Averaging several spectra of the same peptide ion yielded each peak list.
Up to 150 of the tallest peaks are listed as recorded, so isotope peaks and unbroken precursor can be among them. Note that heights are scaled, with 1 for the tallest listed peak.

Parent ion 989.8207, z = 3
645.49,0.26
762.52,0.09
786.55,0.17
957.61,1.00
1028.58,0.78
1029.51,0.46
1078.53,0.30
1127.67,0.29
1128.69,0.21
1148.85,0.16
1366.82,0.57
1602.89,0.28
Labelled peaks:
957.61 y11+
1028.58 y12+
1366.82 y16+
1029.51 y12+ M+1
1127.67 y13+
1128.69 y13+ M+1
786.55 y8+
1148.85 y27++
Likeliest peptide: ERLSSVPSGGGAIDM[Oxidation]GAPAAVAGGGAAPAEEAK
Confidence in the match: 0.60
Also possible: none of these 0.40

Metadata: Species of origin: Zea mays. Spectra were acquired by HCD fragmentation. Fragment masses are of low resolution, good to about 0.5 m/z.